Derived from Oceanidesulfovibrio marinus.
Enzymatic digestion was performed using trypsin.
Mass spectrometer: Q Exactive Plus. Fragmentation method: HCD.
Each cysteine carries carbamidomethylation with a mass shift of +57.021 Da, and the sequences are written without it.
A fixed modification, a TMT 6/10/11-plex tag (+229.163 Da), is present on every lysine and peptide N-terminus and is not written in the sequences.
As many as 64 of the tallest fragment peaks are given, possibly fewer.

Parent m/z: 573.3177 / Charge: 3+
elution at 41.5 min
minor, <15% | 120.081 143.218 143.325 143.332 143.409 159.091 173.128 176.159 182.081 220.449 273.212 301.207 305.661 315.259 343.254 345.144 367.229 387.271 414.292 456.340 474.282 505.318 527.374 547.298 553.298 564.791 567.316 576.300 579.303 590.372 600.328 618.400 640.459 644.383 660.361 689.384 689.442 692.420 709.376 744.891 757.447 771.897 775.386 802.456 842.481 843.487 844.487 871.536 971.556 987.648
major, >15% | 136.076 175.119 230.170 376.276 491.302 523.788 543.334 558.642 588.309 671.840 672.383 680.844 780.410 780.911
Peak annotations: no assignments
Proposed peptides: none found
Measured neutral mass: 1716.931 Da